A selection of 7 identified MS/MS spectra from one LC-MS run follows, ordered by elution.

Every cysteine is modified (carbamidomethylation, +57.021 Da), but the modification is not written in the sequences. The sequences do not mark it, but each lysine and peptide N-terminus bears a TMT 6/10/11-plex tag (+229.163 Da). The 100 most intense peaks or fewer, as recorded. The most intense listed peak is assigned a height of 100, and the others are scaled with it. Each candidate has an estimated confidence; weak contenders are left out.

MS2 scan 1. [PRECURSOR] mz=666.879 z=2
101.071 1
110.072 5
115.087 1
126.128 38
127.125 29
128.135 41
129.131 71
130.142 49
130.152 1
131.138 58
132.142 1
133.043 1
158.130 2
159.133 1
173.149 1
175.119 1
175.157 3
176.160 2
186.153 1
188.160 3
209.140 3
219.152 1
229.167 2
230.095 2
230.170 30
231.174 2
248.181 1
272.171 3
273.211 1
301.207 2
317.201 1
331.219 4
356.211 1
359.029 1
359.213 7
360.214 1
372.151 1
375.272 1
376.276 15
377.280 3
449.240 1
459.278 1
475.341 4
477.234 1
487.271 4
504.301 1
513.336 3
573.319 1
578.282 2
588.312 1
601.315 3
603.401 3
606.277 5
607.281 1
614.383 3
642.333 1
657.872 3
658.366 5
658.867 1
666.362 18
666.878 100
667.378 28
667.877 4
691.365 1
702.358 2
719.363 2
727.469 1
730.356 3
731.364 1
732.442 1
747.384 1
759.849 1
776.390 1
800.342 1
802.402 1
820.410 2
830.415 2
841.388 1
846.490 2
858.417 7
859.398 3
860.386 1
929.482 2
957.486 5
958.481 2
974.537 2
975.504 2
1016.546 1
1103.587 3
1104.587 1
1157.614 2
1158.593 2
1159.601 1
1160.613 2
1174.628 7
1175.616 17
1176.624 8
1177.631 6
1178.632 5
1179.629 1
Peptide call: EQNEQVK
Probability: 99%
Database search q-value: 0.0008
Residues whose order the peaks leave open: none
Identified fragments: 376.28 y1+, 475.34 y2+, 603.40 y3+, 732.44 y4+, 846.49 y5+, 974.54 y6+, 359.21 b1+, 487.27 b2+, 601.32 b3+, 730.36 b4+, 858.42 b5+, 957.49 b6+, 841.39 b5-NH3+, 331.22 a1+, 459.28 a2+, 573.32 a3+, 702.36 a4+, 830.42 a5+, 929.48 a6+, 657.87 precursor-H2O++, 658.37 precursor-NH3++, 666.88 precursor++, 372.15 internal QNE, 101.07 Q immonium, 230.17 intact tag, 126.13 reporter ion, 127.13 reporter ion, 128.14 reporter ion, 129.13 reporter ion, 130.14 reporter ion, 131.14 reporter ion, 132.14 reporter ion 13C, 231.17 intact tag 13C, 360.21 b1+ 13C, 377.28 y1+ 13C, 658.87 precursor-NH3++ 13C, 667.38 precursor++ 13C, 667.88 precursor++ 13C2, 731.36 b4+ 13C, 958.48 b6+ 13C

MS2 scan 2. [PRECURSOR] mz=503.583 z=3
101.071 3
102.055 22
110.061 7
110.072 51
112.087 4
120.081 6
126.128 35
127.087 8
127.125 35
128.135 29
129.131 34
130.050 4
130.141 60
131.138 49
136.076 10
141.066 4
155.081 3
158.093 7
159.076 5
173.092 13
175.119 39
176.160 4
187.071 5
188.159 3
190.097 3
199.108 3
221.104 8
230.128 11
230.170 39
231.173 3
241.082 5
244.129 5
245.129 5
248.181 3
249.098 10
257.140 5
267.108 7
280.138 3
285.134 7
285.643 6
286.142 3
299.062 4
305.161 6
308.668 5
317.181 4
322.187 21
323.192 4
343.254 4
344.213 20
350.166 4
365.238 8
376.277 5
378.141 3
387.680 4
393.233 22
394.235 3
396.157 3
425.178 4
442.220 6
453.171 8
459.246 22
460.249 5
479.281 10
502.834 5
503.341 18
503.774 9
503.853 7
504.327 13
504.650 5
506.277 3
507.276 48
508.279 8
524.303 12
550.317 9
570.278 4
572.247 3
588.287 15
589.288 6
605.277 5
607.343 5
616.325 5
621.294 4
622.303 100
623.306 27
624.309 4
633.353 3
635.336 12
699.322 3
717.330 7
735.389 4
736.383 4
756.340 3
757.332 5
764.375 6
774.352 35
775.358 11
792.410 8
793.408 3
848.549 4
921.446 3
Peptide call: YNDLGEEHFR
Probability: 99%
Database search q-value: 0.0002
From protein: Albumin (ALB, P49822)
Protein's organism: Canis lupus
Residues whose order the peaks leave open: none
Identified fragments: 175.12 y1+, 322.19 y2+, 459.25 y3+, 230.13 y3++, 588.29 y4+, 717.33 y5+, 774.35 y6+, 387.68 y6++, 393.23 b1+, 507.28 b2+, 622.30 b3+, 735.39 b4+, 792.41 b5+, 921.45 b6+, 158.09 y1-NH3+, 305.16 y2-NH3+, 442.22 y3-NH3+, 570.28 y4-H2O+, 285.64 y4-H2O++, 699.32 y5-H2O+, 350.17 y5-H2O++, 756.34 y6-H2O+, 757.33 y6-NH3+, 605.28 b3-NH3+, 365.24 a1+, 479.28 a2+, 159.08 internal GE-CO, 187.07 internal GE, 249.10 internal EH-H2O, 257.14 internal HF-CO, 267.11 internal EH, 285.13 internal HF, 286.14 internal DLG, 453.17 internal GEEH, 102.06 E immonium, 110.07 H immonium, 112.09 R-NH3 immonium, 120.08 F immonium, 136.08 Y immonium, 230.17 intact tag, 126.13 reporter ion, 127.13 reporter ion, 128.14 reporter ion, 129.13 reporter ion, 130.14 reporter ion, 131.14 reporter ion, 231.17 intact tag 13C, 323.19 y2+ 13C, 394.24 b1+ 13C, 460.25 y3+ 13C, 508.28 b2+ 13C, 589.29 y4+ 13C, 623.31 b3+ 13C, 624.31 b3+ 13C2, 775.36 y6+ 13C, 793.41 b5+ 13C

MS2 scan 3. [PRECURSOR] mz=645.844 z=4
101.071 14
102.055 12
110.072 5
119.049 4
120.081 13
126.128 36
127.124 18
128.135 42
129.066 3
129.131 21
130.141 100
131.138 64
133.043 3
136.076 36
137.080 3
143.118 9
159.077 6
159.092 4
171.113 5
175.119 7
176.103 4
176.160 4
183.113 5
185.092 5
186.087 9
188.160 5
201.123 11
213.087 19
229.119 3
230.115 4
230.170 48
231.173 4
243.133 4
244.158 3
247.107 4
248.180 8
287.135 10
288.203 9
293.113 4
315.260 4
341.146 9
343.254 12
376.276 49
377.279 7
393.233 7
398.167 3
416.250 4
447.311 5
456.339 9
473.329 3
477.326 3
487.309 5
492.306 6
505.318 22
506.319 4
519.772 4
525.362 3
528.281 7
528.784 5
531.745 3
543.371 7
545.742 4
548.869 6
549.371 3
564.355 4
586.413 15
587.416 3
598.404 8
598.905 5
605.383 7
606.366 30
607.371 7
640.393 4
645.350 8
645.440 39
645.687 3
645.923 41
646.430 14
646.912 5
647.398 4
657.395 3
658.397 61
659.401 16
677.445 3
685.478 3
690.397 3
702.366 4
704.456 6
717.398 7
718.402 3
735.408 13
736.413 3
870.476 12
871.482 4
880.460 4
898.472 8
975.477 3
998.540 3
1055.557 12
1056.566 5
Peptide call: LLSDPDQGIEVTGQYETEK
Probability: 99%
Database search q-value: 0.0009
From protein: Inter-alpha-trypsin inhibitor heavy chain 4 (ITIH4, A0A8C0M760)
Protein's organism: Canis lupus
Residues whose order the peaks leave open: P5-D6, I9-Q14
Identified fragments: 376.28 y1+, 505.32 y2+, 606.37 y3+, 735.41 y4+, 898.47 y5+, 343.25 b1+, 456.34 b2+, 543.37 b3+, 658.40 b4+, 870.48 b6+, 998.54 b7+, 1055.56 b8+, 487.31 y2-H2O+, 244.16 y2-H2O++, 717.40 y4-H2O+, 880.46 y5-H2O+, 525.36 b3-H2O+, 640.39 b4-H2O+, 315.26 a1+, 143.12 internal GI-CO, 159.08 internal TG, 171.11 internal GI, 183.11 internal LS-H2O, 185.09 internal DP-CO, 186.09 internal QG, 201.12 internal LS, 213.09 internal DP, 229.12 internal EV, 243.13 internal IE, 287.14 internal TGQ, 293.11 internal YE, 341.15 internal PDQ, 398.17 internal PDQG, 101.07 Q immonium, 102.06 E immonium, 136.08 Y immonium, 230.17 intact tag, 126.13 reporter ion, 127.12 reporter ion, 128.14 reporter ion, 129.13 reporter ion, 130.14 reporter ion, 131.14 reporter ion, 137.08 Y immonium 13C, 231.17 intact tag 13C, 377.28 y1+ 13C, 506.32 y2+ 13C, 607.37 y3+ 13C, 659.40 b4+ 13C, 718.40 y4-H2O+ 13C, 736.41 y4+ 13C, 871.48 b6+ 13C, 1056.57 b8+ 13C

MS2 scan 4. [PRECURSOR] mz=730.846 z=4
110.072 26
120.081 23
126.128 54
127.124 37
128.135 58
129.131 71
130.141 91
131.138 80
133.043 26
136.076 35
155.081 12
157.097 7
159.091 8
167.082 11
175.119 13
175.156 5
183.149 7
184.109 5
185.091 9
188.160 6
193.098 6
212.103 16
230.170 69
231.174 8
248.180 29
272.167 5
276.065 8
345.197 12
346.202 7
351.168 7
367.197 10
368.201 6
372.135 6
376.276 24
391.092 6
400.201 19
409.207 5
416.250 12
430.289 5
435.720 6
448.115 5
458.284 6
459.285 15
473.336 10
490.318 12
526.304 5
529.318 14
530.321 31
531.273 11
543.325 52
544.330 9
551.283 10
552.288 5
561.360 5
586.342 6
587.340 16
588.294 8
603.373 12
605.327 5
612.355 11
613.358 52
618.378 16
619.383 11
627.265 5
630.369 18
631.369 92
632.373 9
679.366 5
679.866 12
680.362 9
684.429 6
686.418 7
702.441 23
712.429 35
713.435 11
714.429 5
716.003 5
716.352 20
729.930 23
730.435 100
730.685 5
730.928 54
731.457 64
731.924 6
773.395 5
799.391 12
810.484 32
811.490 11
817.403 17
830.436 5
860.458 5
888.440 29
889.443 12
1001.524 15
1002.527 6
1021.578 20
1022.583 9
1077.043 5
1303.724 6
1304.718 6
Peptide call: WDGQTAICDDGAGYCPNPGIPIGTR
Probability: 99%
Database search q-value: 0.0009
From protein: Complement factor B (CFB, A0A8C0RS56)
Protein's organism: Canis lupus
Residues whose order the peaks leave open: C8-C15, P16-N17, P18-I20, P21-T24
Identified fragments: 175.12 y1+, 543.33 y5+, 272.17 y5++, 810.48 y8+, 1021.58 y10+, 416.25 b1+, 531.27 b2+, 588.29 b3+, 716.35 b4+, 817.40 b5+, 888.44 b6+, 1001.52 b7+, 526.30 y5-NH3+, 799.39 b5-H2O+, 372.14 internal CPN, 391.09 internal CDD, 448.12 internal CDDG, 133.04 C(cam) immonium, 136.08 Y immonium, 159.09 W immonium, 230.17 intact tag, 126.13 reporter ion, 127.12 reporter ion, 128.14 reporter ion, 129.13 reporter ion, 130.14 reporter ion, 131.14 reporter ion, 231.17 intact tag 13C, 544.33 y5+ 13C, 811.49 y8+ 13C, 889.44 b6+ 13C, 1002.53 b7+ 13C, 1022.58 y10+ 13C

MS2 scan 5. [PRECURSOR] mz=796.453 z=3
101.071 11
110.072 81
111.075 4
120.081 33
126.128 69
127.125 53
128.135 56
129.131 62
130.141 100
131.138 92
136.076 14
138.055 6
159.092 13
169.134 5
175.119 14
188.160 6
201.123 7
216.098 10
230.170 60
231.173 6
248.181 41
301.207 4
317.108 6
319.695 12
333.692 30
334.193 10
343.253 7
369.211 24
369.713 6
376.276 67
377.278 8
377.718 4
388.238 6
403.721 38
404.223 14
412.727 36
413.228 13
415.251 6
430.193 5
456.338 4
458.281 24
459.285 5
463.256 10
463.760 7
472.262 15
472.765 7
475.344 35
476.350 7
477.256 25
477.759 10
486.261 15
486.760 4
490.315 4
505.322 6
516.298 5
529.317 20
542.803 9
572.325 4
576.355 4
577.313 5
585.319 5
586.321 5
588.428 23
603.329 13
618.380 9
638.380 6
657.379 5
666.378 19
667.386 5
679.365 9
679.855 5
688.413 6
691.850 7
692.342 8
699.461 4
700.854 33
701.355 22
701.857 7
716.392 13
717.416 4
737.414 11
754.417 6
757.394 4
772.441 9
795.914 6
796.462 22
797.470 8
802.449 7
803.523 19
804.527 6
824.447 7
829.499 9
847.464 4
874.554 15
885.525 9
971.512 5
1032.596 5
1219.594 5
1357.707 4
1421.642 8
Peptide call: LDAHASFLSNDLASQLVK
Probability: 99%
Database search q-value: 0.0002
From protein: Inter-alpha-trypsin inhibitor heavy chain H1 (ITIH1, A0A8I3Q1V1)
Protein's organism: Canis lupus
Residues whose order the peaks leave open: N10-D11, S14-Q15
Identified fragments: 376.28 y1+, 475.34 y2+, 588.43 y3+, 803.52 y5+, 874.55 y6+, 343.25 b1+, 458.28 b2+, 529.32 b3+, 666.38 b4+, 333.69 b4++, 737.41 b5+, 369.21 b5++, 824.45 b6+, 412.73 b6++, 971.51 b7+, 486.26 b7++, 542.80 b8++, 586.32 b9++, 700.85 b11++, 757.39 b12++, 699.46 y4-NH3+, 403.72 b6-H2O++, 477.26 b7-H2O++, 577.31 b9-H2O++, 691.85 b11-H2O++, 692.34 b11-NH3++, 638.38 a4+, 201.12 internal LS, 216.10 internal SQ, 317.11 internal SND, 430.19 internal LSND, 101.07 Q immonium, 110.07 H immonium, 120.08 F immonium, 230.17 intact tag, 126.13 reporter ion, 127.13 reporter ion, 128.14 reporter ion, 129.13 reporter ion, 130.14 reporter ion, 131.14 reporter ion, 111.08 H immonium 13C, 231.17 intact tag 13C, 334.19 b4++ 13C, 369.71 b5++ 13C, 377.28 y1+ 13C, 404.22 b6-H2O++ 13C, 413.23 b6++ 13C, 459.29 b2+ 13C, 476.35 y2+ 13C, 477.76 b7-H2O++ 13C, 486.76 b7++ 13C, 667.39 b4+ 13C, 701.36 b11++ 13C, 701.86 b11++ 13C2, 804.53 y5+ 13C

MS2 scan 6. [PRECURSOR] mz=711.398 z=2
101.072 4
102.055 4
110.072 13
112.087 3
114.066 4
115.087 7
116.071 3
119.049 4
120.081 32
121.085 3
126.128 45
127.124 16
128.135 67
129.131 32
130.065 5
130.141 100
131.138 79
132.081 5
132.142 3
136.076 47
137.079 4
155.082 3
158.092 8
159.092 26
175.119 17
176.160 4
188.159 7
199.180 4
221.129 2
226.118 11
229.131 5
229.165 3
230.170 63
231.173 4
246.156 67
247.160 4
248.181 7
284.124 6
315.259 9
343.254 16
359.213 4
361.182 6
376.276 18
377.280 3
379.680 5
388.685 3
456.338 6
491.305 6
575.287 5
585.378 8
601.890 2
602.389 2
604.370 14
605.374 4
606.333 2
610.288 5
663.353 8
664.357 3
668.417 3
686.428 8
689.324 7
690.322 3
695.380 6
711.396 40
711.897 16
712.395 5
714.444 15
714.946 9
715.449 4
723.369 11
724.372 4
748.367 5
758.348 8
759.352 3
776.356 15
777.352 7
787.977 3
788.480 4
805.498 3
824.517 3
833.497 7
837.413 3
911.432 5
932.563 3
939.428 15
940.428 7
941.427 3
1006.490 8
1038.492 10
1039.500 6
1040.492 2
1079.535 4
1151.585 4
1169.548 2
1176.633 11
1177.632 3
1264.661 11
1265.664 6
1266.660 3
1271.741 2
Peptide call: LLETFVEDAR
Probability: 99%
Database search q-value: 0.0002
From protein: Serpin family A member 3 (SERPINA3, A0A8P0NIS8)
Protein's organism: Canis lupus
Residues whose order the peaks leave open: none
Identified fragments: 175.12 y1+, 246.16 y2+, 361.18 y3+, 837.41 y7+, 1079.54 y9+, 343.25 b1+, 456.34 b2+, 585.38 b3+, 686.43 b4+, 833.50 b5+, 932.56 b6+, 1176.63 b8+, 158.09 y1-NH3+, 229.13 y2-NH3+, 668.42 b4-H2O+, 315.26 a1+, 805.50 a5+, 711.40 precursor++, 102.06 E immonium, 112.09 R-NH3 immonium, 120.08 F immonium, 230.17 intact tag, 126.13 reporter ion, 127.12 reporter ion, 128.14 reporter ion, 129.13 reporter ion, 130.14 reporter ion, 131.14 reporter ion, 121.09 F immonium 13C, 132.14 reporter ion 13C, 231.17 intact tag 13C, 247.16 y2+ 13C, 711.90 precursor++ 13C, 712.40 precursor++ 13C2, 1177.63 b8+ 13C
Another precursor seems to contribute: ESENSYVILFPQLQKPMK (4+, m/z 710.41): 376.28 y1+, 575.29 b3+, 604.37 y3+, 939.43 b6+, 1038.49 b7+, 1151.59 b8+, 1264.66 b9+

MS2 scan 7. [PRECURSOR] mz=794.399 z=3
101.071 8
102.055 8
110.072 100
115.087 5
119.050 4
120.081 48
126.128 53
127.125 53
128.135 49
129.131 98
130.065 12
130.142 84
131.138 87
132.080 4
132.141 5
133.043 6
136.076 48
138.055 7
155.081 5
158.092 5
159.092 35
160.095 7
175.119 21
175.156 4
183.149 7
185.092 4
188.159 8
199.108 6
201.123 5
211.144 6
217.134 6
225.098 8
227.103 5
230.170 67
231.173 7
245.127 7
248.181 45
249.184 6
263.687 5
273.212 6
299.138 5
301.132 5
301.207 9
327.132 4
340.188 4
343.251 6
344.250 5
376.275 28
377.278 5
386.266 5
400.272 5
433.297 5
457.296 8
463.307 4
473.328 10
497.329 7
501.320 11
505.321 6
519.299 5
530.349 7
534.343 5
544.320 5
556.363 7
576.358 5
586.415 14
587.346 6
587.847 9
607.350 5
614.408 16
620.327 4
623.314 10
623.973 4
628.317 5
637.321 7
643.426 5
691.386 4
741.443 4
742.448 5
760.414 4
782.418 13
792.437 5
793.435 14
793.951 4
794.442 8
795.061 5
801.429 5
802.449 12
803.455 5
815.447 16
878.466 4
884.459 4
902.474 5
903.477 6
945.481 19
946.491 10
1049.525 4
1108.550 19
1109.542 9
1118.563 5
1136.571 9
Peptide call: AVGVSGDSFSHYYYMILSR
Probability: 99%
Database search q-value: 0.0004
Residues whose order the peaks leave open: S5-D7, Y14-S18
Identified fragments: 175.12 y1+, 782.42 y6+, 945.48 y7+, 1108.55 y8+, 623.31 y9++, 301.21 b1+, 400.27 b2+, 457.30 b3+, 556.36 b4+, 815.45 b7+, 902.47 b8+, 1049.53 b9+, 1136.57 b10+, 637.32 b11++, 158.09 y1-NH3+, 245.13 y2-NH3+, 884.46 b8-H2O+, 1118.56 b10-H2O+, 628.32 b11-H2O++, 273.21 a1+, 201.12 internal LS, 225.10 internal SH, 299.14 internal YY-CO, 327.13 internal YY, 110.07 H immonium, 120.08 F immonium, 136.08 Y immonium, 230.17 intact tag, 126.13 reporter ion, 127.13 reporter ion, 128.14 reporter ion, 129.13 reporter ion, 130.14 reporter ion, 131.14 reporter ion, 132.14 reporter ion 13C, 231.17 intact tag 13C, 903.48 b8+ 13C, 946.49 y7+ 13C

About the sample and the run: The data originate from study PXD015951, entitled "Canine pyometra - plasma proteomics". organism=Canis lupus familiaris. enzyme=trypsin. Note that the instrument was Q Exactive Plus.